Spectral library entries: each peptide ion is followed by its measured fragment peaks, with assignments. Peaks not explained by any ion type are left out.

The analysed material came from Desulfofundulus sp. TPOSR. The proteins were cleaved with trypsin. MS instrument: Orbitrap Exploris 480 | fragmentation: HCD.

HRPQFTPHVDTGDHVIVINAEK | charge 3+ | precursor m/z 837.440
110.072 44 imm H
129.103 40 y1-H2O
147.113 66 y1
277.140 40 b2-NH3
294.168 63 b2
461.237 64 y4
501.258 77 b8(2+)
574.322 41 y5
608.307 49 b10(2+)
608.808 57 b10(2+) iso1
648.353 40 y12(2+)
648.855 43 y12(2+) iso1
673.393 44 y6
744.855 54 b13(2+)
745.356 72 b13(2+) iso1
767.398 46 b6
786.476 60 y7
813.385 65 b14(2+)
813.887 100 b14(2+) iso1
862.921 57 b15(2+)
863.421 99 b15(2+) iso1
919.465 47 b16(2+)
919.964 97 b16(2+) iso1
968.999 37 b17(2+)
Confidence: 0.99